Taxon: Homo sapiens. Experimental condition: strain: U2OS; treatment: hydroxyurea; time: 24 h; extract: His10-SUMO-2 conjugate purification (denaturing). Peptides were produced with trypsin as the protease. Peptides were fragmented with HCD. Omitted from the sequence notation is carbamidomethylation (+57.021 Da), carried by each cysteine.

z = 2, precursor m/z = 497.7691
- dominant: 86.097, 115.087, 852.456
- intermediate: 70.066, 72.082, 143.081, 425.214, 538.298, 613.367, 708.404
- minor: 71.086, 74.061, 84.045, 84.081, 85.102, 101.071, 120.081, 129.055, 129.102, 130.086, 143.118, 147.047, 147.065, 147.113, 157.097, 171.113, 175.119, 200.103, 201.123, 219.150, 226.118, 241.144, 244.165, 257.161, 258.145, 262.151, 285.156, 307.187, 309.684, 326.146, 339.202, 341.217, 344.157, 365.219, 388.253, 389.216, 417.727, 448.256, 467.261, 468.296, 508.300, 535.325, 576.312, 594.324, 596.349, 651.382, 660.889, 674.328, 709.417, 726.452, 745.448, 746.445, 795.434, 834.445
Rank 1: (+43.01)-VGSGLLYSR
Conf.: very high, 99%
Modified residues: carbamylation on the N-terminus
Molecular formula: C43H71N13O14
Calculated mass: 993.5243 Da
Error: -0.7 ppm
Cleavages seen: 8 of 8
From protein: Lysine-specific demethylase 5B (KDM5B, Q9UGL1)
Location: 1282-1290
Species: Homo sapiens
Residues whose order the peaks leave open: none
Annotation: 72.082 (immonium V), 86.097 (immonium L/I), 115.087 (a1), 143.081 (b1), 143.118 (internal-GL-CO), 171.113 (internal-GL), 175.119 (y1), 200.103 (b2), 258.145 (internal-SGL), 262.151 (y2), 326.146 (b4-H2O), 344.157 (b4), 389.216 (y7-H2O++), 417.727 (y8-H2O++), 425.214 (y3), 538.298 (y4), 651.382 (y5), 708.404 (y6), 795.434 (y7), 834.445 (y8-H2O), 852.456 (y8)